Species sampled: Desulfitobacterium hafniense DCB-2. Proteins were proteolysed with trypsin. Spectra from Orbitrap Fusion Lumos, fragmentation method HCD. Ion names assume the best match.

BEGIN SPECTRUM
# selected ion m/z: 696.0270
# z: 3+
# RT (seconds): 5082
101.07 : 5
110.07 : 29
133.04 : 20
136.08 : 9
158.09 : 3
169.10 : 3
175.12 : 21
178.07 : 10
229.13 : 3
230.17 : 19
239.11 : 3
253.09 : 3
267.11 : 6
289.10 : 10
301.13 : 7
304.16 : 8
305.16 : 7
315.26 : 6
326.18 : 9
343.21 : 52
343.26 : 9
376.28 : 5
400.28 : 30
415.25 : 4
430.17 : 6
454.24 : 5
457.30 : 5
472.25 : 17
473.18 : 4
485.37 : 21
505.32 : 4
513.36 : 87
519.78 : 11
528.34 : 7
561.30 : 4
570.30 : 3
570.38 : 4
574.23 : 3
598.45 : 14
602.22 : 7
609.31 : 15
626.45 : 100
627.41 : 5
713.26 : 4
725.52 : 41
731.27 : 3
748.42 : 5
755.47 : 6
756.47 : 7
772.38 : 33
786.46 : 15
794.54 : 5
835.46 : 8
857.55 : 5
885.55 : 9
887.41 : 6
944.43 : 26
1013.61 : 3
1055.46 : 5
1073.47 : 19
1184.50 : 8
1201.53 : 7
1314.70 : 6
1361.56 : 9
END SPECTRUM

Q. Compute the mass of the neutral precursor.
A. The value is 2085.059 Da, the product of (m/z − 1.00728) and 3.

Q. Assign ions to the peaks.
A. 175.12 is y1 +R | 343.21 is y3 +PA | 472.25 is y4 +E | 609.31 is y5 +H | 305.16 is y5²⁺ | 772.38 is y6 +Y | 887.41 is y7 +D | 944.43 is y8 +G | 1073.47 is y9 +E | 1201.53 is y10 +Q | 1361.56 is y11 +C(cam) | 343.26 is b1 +(tmt)-I | 400.28 is b2 +G | 513.36 is b3 +L | 626.45 is b4 +L | 725.52 is b5 +V | 885.55 is b6 +C(cam) | 1013.61 is b7 +Q | 1314.70 is b10 +EGD | 158.09 is y1-NH3 | 229.13 is y2-NH3 | 326.18 is y3-NH3 | 454.24 is y4-H2O | 1055.46 is y9-H2O | 1184.50 is y10-NH3 | 315.26 is a1 | 485.37 is a3 | 598.45 is a4 | 857.55 is a6 | 169.10 is int(PA) | 239.11 is int(HE-CO) | 267.11 is int(HE) | 289.10 is int(C(cam)Q) | 301.13 is int(YH) | 430.17 is int(YHE) | 473.18 is int(GDYH) | 101.07 is imm. Q | 110.07 is imm. H | 133.04 is imm. C(cam) | 136.08 is imm. Y | 230.17 is tag ion

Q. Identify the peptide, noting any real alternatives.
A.
- (tmt)-IGLLVC(cam)QEGDYHEPAR (confidence 99%)